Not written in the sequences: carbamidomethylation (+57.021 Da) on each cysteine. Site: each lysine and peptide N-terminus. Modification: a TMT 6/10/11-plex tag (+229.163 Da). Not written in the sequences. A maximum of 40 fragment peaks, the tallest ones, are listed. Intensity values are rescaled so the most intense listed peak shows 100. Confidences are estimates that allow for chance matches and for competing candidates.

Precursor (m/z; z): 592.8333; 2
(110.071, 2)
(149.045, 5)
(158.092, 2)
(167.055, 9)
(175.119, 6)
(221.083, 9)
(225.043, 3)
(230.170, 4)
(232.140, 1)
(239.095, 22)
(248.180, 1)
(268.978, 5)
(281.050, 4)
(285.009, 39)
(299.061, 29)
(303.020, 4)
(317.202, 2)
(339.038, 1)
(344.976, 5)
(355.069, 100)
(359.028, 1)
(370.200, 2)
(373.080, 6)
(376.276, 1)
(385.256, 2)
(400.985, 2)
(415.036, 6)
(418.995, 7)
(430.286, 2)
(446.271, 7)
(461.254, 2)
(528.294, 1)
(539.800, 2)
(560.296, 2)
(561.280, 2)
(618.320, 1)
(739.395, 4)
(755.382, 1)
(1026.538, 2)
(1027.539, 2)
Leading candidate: SLHGDISAR
Reliability: probable, 90%
Formula: C47[13C]4H86N15[15N]O16; Monoisotopic mass: 1183.6512 Da; Error: +0.7 ppm; Matched intensity: 11%; Neutral mass: 1183.652 Da
Peak identities: 175.12 y1, 446.27 y4, 618.32 y6, 755.38 y7, 317.20 b1, 430.29 b2, 739.40 b5, 370.20 b5^2, 158.09 y1-17, 461.25 b7-18^2, 110.07 imm. H, 230.17 intact tag

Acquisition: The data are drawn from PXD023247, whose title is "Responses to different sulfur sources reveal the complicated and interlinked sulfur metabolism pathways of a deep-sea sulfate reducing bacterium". The origin of the sample is Oceanidesulfovibrio marinus. The sample: run type: fraction series; strain: CS1; material: cells. Proteins were cut into peptides with trypsin. Tandem mass spectra were obtained on Q Exactive Plus by means of HCD fragmentation.